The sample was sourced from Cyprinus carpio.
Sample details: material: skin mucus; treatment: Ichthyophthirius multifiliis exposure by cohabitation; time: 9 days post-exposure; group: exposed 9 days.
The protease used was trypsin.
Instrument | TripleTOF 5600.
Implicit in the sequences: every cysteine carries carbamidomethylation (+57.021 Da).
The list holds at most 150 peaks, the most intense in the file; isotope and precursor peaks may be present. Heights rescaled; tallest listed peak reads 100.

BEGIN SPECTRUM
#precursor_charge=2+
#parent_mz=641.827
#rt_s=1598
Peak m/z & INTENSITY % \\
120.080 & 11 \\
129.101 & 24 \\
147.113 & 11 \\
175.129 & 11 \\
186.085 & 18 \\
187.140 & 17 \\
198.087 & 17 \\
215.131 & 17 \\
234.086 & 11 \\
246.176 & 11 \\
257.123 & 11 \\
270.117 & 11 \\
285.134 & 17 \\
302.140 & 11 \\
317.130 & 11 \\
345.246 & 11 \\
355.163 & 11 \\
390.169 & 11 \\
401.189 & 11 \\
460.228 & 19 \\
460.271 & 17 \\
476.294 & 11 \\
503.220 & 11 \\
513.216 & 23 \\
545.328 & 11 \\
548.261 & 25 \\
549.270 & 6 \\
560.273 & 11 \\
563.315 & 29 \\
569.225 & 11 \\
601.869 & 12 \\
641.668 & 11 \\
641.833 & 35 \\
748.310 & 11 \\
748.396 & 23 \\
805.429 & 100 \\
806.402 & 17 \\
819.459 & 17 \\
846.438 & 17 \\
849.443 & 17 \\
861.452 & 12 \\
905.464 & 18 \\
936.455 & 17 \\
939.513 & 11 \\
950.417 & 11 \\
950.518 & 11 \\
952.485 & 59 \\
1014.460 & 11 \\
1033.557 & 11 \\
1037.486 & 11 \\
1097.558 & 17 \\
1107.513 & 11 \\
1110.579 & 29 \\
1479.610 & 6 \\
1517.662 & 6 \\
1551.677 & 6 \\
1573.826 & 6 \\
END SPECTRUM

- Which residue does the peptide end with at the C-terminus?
  K, lysine.

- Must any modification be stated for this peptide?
  The answer is no.

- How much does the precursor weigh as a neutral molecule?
  1281.639 Da, from (m/z − 1.00728) × 2.

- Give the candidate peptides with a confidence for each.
  ATGTFGGQSMVVK
Certainty: almost certain, 99%

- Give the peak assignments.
  120.080,imm F
129.101,y1-H2O
147.113,y1
345.246,y3
460.228,b5-H2O
476.294,y4
563.315,y5
748.396,y7
805.429,y8
952.485,y9
1037.486,b11
1110.579,y11

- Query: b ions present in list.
  b11.

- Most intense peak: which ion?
  m/z 805.429 is assigned as y8, that is, the last 8 residues (GGQSMVVK), charge 1+.

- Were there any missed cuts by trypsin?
  It has none.

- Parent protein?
  Urokinase plasminogen activator surface receptor-like (LOC109089066, A0A8C1L0K4), residues 135 to 147.